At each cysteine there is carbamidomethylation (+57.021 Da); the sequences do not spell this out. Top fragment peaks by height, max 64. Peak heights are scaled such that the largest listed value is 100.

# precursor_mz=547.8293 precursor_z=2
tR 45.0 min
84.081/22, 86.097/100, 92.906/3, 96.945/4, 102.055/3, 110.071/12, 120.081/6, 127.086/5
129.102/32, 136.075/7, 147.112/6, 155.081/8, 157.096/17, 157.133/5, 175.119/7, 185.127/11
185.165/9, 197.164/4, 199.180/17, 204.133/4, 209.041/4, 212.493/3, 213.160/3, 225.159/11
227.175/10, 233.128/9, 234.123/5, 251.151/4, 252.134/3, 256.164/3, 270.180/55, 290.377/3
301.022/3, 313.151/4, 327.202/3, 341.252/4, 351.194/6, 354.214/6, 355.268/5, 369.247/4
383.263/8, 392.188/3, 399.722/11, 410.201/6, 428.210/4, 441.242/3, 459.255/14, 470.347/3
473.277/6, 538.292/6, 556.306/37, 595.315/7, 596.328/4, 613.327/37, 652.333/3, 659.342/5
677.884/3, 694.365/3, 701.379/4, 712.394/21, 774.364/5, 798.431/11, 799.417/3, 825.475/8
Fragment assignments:
84.08,imm. K-NH3
86.10,imm. L/I
127.09,internal GP-CO
129.10,a2
147.11,y1
155.08,internal GP
157.10,b2
185.17,internal VL-CO
199.18,internal LI-CO
204.13,y2
213.16,internal VL
227.18,internal LI
252.13,internal GPP
270.18,b3
313.15,internal PGTG
383.26,b4
410.20,internal PPGTG
441.24,y5-H2O
459.26,y5
538.29,y6-H2O
556.31,y6
595.32,y7-H2O
613.33,y7
712.39,y8
825.48,y9
Peptide call: GVLIVGPPGTGK (secure)
Modified residues: none
Elemental formula: C50H87N13O14
Calculated mass: 1093.6495 Da
Explained intensity: 69%
Bonds covered: 8 of 11
From protein: ATP-dependent zinc metalloprotease FtsH (ftsH, A0A0K2GB75)
Location: 189-200
Observed mass: 1093.644 Da
Probable co-eluting peptide: KLLHPYLDGELNAR [z=3] - y1 175.12, b3 355.27, y4 473.28, y6 659.34, y7 774.36

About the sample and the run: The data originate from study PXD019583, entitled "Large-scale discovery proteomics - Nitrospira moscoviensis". organism=Nitrospira moscoviensis. Sample conditions: run type: fraction series; strain: M-1; genome: NZ_CP011801.1; material: cells; medium: NOB mineral salts medium with nitrite; setting: membrane bioreactor, steady state; extract: soluble protein fraction, high pH reversed-phase fractionated; fraction: high pH fraction 5. Protein digestion was performed with trypsin. Acquisition instrument: Q Exactive.